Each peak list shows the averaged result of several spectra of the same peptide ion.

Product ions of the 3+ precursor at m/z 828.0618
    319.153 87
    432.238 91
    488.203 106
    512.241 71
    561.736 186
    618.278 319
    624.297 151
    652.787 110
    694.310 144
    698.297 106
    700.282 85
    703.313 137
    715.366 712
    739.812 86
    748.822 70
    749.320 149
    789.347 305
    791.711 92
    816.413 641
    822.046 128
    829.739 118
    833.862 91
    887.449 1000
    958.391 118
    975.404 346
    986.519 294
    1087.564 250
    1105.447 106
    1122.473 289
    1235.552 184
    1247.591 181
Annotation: y3 at 319.153; y4 at 432.238; internal PWLD at 512.241; y11^2+ at 624.297; b8 at 700.282; y6 at 715.366; y7 at 816.413; precursor-18^3+ at 822.046; y8 at 887.449; b10 at 975.404; y9 at 986.519; y10 at 1087.564; b11-17 at 1105.447; b11 at 1122.473; b12 at 1235.552; y11 at 1247.591
Possible identities: {"AGPNTN[+0.9840]GSQFFIC[+57.0215]TVATPWLDGK": "moderate, 80%", "AGPN[+0.9840]TNGSQFFIC[+57.0215]TVATPWLDGK": "very weak, 15%"}
Source protein: Peptidyl-prolyl cis-trans isomerase (CYP, P21569)
Residues: 110-132
Taxon: Zea mays

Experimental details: Sample: Zea mays. MS/MS fragmentation: CID.